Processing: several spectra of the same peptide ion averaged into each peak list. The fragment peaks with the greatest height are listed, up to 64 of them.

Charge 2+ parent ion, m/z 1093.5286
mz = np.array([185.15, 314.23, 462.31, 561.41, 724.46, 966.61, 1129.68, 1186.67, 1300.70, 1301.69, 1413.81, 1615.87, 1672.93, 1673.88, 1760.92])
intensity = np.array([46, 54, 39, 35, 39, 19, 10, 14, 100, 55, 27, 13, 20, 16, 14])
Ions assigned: 462.31 y4 | 561.41 y5 +V | 724.46 y6 +Y | 966.61 y8 +EL | 1129.68 y9 +Y | 1186.67 y10 +G | 1300.70 y12 +GG | 1413.81 y13 +I | 1615.87 y15 +SD | 1672.93 y16 +G | 185.15 b2 +AL | 314.23 b3 +E | 1301.69 y12 iso1 | 1673.88 y16 iso1
Peptide call: ALELSGSDIGGGYELYVDEAK [confident, 99%]
Elemental formula: C96H148N22O36
Share of listed intensity explained: 97%
Cleavages seen: 12 of 20

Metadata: Species sampled: Zea mays. MS/MS fragmentation: HCD. Fragments were measured at unit resolution, so match them within 0.5 m/z.